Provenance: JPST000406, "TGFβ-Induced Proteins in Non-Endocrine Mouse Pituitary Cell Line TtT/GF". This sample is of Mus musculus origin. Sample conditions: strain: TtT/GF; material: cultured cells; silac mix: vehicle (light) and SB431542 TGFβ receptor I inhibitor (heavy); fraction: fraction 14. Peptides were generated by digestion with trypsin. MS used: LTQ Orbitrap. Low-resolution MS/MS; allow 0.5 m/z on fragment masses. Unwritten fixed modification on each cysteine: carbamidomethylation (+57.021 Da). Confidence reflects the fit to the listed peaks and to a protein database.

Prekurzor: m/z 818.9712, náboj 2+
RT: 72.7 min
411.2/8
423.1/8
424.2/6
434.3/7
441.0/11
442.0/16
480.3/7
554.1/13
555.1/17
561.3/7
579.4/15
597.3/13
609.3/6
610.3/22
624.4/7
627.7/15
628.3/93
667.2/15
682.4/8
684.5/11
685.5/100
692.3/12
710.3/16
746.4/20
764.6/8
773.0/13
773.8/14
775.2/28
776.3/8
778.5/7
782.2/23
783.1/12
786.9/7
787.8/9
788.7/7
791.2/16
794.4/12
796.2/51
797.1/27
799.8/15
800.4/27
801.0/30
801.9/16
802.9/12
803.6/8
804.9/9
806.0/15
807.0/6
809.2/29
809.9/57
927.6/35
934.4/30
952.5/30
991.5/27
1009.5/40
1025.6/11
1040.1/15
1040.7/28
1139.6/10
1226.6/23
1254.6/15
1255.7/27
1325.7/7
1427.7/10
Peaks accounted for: {"y4": 434.3, "y6 +PP": 628.3, "y7 +G": 685.5, "y9 +LE": 927.6, "y10 +L": 1040.7, "y11 +V": 1139.6, "y12 +S": 1226.6, "y13 +V": 1325.7, "b4": 411.2, "b6 +SV": 597.3, "b7 +L": 710.3, "b9 +LE": 952.5, "b10 +G": 1009.5, "b14": 1427.7, "y6-H2O": 610.3, "y11-H2O++": 561.3, "b5-H2O": 480.3, "b6-H2O": 579.4, "b7-H2O": 692.3, "b9-H2O": 934.4, "b10-H2O": 991.5, "a7": 682.4, "precursor-H2O++": 809.9}
Suggested sequence: TPLVSVLLEGPPHSGK(+6)
Probability correct: 0.99
Competing matches: n/a
Explained intensity: 49% | Source protein: Vesicle-fusing ATPase (Nsf, P46460) | Species: Mus musculus | Precursor neutral mass: 1635.928 Da | Order not fixed by the main ion series: T1-L3, L8-E9, H13-S14, G15-K16